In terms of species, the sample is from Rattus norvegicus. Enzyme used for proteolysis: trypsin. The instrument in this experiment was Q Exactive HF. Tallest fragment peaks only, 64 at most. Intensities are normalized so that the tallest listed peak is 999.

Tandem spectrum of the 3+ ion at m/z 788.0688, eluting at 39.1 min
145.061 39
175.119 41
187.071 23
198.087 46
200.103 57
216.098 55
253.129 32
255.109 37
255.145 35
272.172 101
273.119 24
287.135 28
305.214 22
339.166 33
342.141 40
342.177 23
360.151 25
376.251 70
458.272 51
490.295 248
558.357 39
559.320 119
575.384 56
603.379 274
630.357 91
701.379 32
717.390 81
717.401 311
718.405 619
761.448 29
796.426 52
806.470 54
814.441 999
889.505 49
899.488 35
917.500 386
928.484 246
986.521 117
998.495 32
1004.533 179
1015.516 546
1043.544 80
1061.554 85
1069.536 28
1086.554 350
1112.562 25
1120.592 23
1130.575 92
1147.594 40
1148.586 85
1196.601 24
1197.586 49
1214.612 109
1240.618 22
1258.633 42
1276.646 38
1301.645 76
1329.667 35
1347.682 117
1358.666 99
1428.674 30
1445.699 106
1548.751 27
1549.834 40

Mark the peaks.
y1 +R 175.119; y2 +P 272.172; y4 +VS 458.272; y5 +T 559.320; y6 +A 630.357; y7 +S 717.390; y8 +P 814.441; y9 +N 928.484; y10 +S 1015.516; y11 +A 1086.554; y12 +Q 1214.612; y13 +S 1301.645; y14 +G 1358.666; y15 +S 1445.699; b1 +[TMTpro]-A 376.251; b2 +N 490.295; b3 +I 603.379; b4 +D 718.405; b6 +AQ 917.500; b7 +S 1004.533; b8 +G 1061.554; b9 +S 1148.586; b10 +Q 1276.646; b11 +A 1347.682; b13 +SN 1548.751; y2-NH3 255.145; y3-NH3 342.177; y8-H2O 796.426; y10-NH3 998.495; y11-NH3 1069.536; y12-H2O 1196.601; y12-NH3 1197.586; y15-NH3 1428.674; b4-NH3 701.379; b6-H2O 899.488; b7-H2O 986.521; b8-H2O 1043.544; b9-H2O 1130.575; b10-H2O 1258.633; b11-H2O 1329.667; a3 575.384; a6 889.505; a9 1120.592; int SG 145.061; int DA 187.071; int QS-H2O 198.087; int AQ 200.103; int QS 216.098; int QSG-H2O 255.109; int QSG 273.119; int AQS 287.135; int QSGS 360.151; intact tag 305.214

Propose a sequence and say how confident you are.
[TMTpro]-ANIDAQSGSQASNPSATVSPR 99%